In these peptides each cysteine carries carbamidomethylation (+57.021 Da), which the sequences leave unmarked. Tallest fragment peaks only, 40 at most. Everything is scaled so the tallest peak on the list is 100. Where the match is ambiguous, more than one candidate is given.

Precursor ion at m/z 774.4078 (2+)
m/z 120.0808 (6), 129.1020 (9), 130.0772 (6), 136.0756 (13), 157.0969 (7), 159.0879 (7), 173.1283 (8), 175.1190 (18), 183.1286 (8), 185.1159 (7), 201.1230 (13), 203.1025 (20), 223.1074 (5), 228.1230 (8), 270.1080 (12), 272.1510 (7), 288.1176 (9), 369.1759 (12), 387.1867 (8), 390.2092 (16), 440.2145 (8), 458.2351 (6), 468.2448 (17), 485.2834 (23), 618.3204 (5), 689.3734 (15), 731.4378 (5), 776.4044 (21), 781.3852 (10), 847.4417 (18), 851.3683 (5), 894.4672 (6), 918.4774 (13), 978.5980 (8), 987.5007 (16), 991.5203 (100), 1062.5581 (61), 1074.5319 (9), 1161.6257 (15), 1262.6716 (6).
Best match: VGETVAPLYIDQSR
Certainty: near certain
Could also be: none in contention
Theoretical neutral mass: 1546.7991 Da; Matched intensity: 61%; Bond coverage: 10 of 13
Matched peaks:
a2	129.1020
imm(Y)	136.0756
b2	157.0969
int. TV-CO	173.1283
y1	175.1190
int. TV	201.1230
int. GET-H2O	270.1080
int. GET	288.1176
b4-H2O	369.1759
b4	387.1867
y3	390.2092
b5-H2O	468.2448
y5	618.3204
y6	781.3852
y7	894.4672
y8	991.5203
y9	1062.5581
y10	1161.6257
y11	1262.6716

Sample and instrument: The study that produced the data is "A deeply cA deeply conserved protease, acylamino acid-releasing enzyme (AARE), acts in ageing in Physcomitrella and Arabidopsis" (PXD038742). The sample: organism: Physcomitrella patens. The enzyme used for digestion was trypsin. Measurements were performed with Q Exactive as the instrument.